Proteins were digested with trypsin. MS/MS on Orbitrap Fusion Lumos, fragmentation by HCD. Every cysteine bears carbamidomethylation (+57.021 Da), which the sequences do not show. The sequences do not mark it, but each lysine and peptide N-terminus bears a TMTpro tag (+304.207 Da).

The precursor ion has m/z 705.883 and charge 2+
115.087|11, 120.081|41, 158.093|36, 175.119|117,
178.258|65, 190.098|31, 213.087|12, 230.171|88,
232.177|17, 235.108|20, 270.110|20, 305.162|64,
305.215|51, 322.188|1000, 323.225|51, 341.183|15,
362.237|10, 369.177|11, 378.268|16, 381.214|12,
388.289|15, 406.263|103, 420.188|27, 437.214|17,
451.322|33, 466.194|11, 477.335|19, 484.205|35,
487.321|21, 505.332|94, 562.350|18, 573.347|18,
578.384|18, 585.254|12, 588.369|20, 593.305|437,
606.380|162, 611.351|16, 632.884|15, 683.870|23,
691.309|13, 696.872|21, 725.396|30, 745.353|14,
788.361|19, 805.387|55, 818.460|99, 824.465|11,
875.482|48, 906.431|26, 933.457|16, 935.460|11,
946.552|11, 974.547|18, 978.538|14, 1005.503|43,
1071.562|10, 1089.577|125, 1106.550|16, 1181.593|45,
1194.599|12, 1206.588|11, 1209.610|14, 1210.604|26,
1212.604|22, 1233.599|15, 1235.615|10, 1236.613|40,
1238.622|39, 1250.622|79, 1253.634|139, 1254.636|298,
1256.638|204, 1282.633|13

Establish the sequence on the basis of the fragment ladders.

In neutral form, the 2+ precursor at m/z 705.883 has a mass of 1409.751 Da.

y ladder (C-terminus first), start = water + proton (19.018):
y1 175.119: +156.101 = R
y2 322.188: +147.069 = F
y3 437.214: +115.026 = D
y? 593.305: +156.091 = a gap that fits R, or G + V (order open)
y? 805.387: +212.082 = a gap that fits D + P (order open)
y? 906.431: +101.044 = T
y? 1005.503: +99.072 = V
MH+ minus the last y ion: 405.26 = T with the terminal +304.21

b-ion series, N-terminus onward, starting at 1.007 (a proton):
b1 406.263: +405.256 = T with the terminal +304.21
b2 505.332: +99.069 = V
b3 606.380: +101.048 = T
b5 818.460: +212.080 = a gap that fits D + P (order open)
b6 875.482: +57.022 = G
b7 974.547: +99.065 = V
b8 1089.577: +115.030 = D
From the last b ion to the whole peptide (MH+, less water): 303.17 = a gap that fits F + R (order open)

The steps fix TVT[212.080 Da]GVDFR, where a mass stands for residues that they leave open.

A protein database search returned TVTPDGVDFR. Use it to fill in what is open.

PD weighs 212.080, for the gap of 212.080.
The whole peptide comes to 1409.748 Da, against 1409.751 measured.

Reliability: near certain, 99%
Peak labels: 120.08 (imm F); 158.09 (y1-NH3); 175.12 (y1); 213.09 (internal PD); 270.11 (internal PDG); 305.16 (y2-NH3); 305.22 (cleaved tag); 322.19 (y2); 369.18 (internal PDGV); 378.27 (a1); 406.26 (b1); 420.19 (y3-NH3); 437.21 (y3); 477.34 (a2); 484.21 (internal PDGVD); 487.32 (b2-H2O); 505.33 (b2); 578.38 (a3); 588.37 (b3-H2O); 593.31 (y5); 606.38 (b3); 691.31 (y6-NH3); 696.87 (precursor-H2O++); 788.36 (y7-NH3); 805.39 (y7); 818.46 (b5); 875.48 (b6); 906.43 (y8); 946.55 (a7); 974.55 (b7); 1005.50 (y9); 1071.56 (b8-H2O); 1089.58 (b8)